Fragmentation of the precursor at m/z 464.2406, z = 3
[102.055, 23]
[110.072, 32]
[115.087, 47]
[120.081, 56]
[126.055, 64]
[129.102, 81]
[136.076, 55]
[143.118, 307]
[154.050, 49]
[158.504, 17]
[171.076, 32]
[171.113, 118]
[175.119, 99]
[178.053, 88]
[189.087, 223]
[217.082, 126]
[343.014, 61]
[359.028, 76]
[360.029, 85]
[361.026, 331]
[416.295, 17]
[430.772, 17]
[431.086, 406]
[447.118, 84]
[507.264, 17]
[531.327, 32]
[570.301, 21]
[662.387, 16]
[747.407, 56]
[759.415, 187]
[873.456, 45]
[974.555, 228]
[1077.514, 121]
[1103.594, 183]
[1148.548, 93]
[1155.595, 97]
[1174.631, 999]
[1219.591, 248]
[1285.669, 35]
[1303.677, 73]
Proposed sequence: SEAEARPTNFIR (85%); AVAAGM(ox)NPMDLKR isolated at M+1 (5%)
The evidence is split between these peptides.
Formula: C59H95N19O20; Calculated mass: 1389.7001 Da; Error: -0.1 ppm; Share of listed intensity explained: 42%; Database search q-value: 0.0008; Observed mass: 1389.700 Da
Fragment matches for the leading candidate:
mz,ion
102.055,E immonium
120.081,F immonium
175.119,y1
189.087,a2
217.082,b2
747.407,y6
974.555,y8
1103.594,y9
1174.631,y10
1285.669,y11-H2O
1303.677,y11

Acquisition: Sample source (organism): Escherichia coli. Sample details: strain: chi1488 (minicell-producing); material: minicells (cell poles); extract: anti-GFP pull-down of MS2-GFP-bound RNA, on-bead tryptic digest. Proteins were digested with trypsin. Instrument used: Q Exactive Plus. The peak lists were processed by MaxQuant, which moves fragments of known charge to their 1+ m/z.